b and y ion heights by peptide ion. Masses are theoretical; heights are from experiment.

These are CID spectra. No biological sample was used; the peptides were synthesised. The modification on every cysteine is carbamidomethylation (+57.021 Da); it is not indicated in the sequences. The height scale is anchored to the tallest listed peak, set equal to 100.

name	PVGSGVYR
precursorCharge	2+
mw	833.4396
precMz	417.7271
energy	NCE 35
737.394;12 [y7]
638.326;100 [y6]
581.304;5 [y5]
494.272;7 [y4]
437.251;1 [y3]
398.203;1 [b5]
341.182;3 [b4]
338.182;2 [y2]
254.150;3 [b3]
197.128;21 [b2]
175.119;3 [y1]
//

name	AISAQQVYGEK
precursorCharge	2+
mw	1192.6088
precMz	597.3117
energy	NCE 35
1047.510;12 [b10]
1009.495;100 [y9]
922.463;17 [y8]
918.468;2 [b9]
861.446;16 [b8]
851.426;33 [y7]
723.367;31 [y6]
698.383;17 [b7]
561.793;8 [y10 2+]
505.251;86 [y9 2+]
496.240;46 [y4]
471.256;8 [b5]
461.735;2 [y8 2+]
426.217;11 [y7 2+]
343.198;3 [b4]
333.177;27 [y3]
276.155;2 [y2]
272.160;7 [b3]
185.128;9 [b2]
//

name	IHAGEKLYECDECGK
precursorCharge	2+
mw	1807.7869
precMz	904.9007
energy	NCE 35
1662.689;6 [b14]
1605.667;8 [b13]
1558.651;68 [y13]
1487.614;49 [y12]
1445.637;35 [b12]
1430.593;11 [y11]
1316.594;68 [b11]
1301.550;45 [y10]
1201.567;10 [b10]
1173.455;71 [y9]
1060.371;100 [y8]
1041.536;40 [b9]
912.494;16 [b8]
897.308;35 [y7]
848.359;91 [y14 2+]
831.848;18 [b14 2+]
803.337;15 [b13 2+]
779.829;98 [y13 2+]
768.265;60 [y6]
749.430;27 [b7]
744.311;2 [y12 2+]
723.322;7 [b12 2+]
715.800;4 [y11 2+]
658.801;2 [b11 2+]
651.279;7 [y10 2+]
636.346;23 [b6]
608.234;14 [y5]
601.287;3 [b10 2+]
587.231;2 [y9 2+]
521.272;1 [b9 2+]
508.251;26 [b5]
493.208;37 [y4]
449.157;1 [y7 2+]
379.209;3 [b4]
364.165;24 [y3]
322.187;18 [b3]
251.150;1 [b2]
//